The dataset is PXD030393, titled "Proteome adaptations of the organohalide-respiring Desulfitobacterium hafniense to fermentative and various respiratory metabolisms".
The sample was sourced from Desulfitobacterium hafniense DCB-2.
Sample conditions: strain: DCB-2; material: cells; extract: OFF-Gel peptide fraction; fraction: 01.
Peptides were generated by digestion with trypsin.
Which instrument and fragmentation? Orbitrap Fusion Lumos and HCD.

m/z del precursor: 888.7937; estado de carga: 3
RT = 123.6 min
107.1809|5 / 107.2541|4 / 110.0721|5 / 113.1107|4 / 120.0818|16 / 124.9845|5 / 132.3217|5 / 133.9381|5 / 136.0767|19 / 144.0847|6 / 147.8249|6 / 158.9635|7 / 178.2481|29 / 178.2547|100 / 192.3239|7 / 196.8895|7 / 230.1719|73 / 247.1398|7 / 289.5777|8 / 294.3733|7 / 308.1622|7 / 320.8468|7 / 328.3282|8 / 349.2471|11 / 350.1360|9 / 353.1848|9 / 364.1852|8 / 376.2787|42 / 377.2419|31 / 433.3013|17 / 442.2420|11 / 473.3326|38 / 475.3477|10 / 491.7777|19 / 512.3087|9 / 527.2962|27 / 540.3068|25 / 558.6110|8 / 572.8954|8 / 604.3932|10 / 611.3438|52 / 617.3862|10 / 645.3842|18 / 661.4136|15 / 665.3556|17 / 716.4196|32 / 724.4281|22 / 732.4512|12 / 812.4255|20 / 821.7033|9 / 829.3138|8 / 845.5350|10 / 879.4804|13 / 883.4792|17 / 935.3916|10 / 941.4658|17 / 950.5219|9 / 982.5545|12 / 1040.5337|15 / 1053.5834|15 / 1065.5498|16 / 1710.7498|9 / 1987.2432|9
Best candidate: [+229.1629]-AGSTVAYADNFNAIVEFCEGK[+229.1629], probability 0.99
Bonds covered: 11 of 20
Protein match: Uncharacterized protein (Dhaf_3720, B8FRH6)
Position in protein: 118-138
Taxon: Desulfitobacterium hafniense
Residues the ladder does not order: A1-V5, N10-I14, C18-E19
Peaks accounted for:
376.2787: y(1)
433.3013: y(2)
665.3556: y(4)
812.4255: y(5)
941.4658: y(6)
1040.5337: y(7)
645.3842: b(5)
716.4196: b(6)
879.4804: b(7)
950.5219: b(8)
1065.5498: b(9)
617.3862: a(5)
350.1360: int YAD
120.0818: Imm-F
136.0767: Imm-Y
230.1719: whole tag